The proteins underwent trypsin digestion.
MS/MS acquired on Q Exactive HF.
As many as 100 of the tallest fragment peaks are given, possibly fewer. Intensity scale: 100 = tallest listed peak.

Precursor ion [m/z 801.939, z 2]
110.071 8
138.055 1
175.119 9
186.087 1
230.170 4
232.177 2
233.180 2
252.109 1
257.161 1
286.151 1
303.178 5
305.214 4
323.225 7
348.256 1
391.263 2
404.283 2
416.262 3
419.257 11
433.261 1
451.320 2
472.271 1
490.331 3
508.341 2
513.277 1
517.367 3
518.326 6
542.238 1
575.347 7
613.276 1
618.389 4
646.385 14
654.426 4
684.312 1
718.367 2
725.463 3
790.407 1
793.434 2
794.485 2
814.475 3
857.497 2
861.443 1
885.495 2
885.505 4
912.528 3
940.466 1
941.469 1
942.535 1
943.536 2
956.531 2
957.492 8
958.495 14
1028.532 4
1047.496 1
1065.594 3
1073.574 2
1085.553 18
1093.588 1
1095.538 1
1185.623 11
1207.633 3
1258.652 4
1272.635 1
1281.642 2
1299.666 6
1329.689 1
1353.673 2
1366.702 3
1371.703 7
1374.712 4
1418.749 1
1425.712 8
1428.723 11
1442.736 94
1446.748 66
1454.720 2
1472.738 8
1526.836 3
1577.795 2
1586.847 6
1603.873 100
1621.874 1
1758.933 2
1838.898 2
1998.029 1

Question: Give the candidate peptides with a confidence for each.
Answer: [+304.2071]-NVGAPAAGMNAAVR
Match probability: 0.99

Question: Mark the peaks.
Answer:
y1 175.119
y2-NH3 257.161
tag ion 305.214
a1 391.263
y4 416.262
b1 419.257
a2 490.331
y5-NH3 513.277
b2 518.326
b3 575.347
a4 618.389
b4 646.385
y7 718.367
b6 814.475
b7 885.505
y10-NH3 940.466
y10-NH3 M+1 941.469
b8 942.535
y10 957.492
y11 1028.532
b9 1073.574
y12 1085.553
b11 1258.652
b12 1329.689

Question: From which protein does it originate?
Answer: ATP-dependent 6-phosphofructokinase, liver type (Pfkl, P30835), residues 406 to 419 (other genes whose proteins hold it: 2).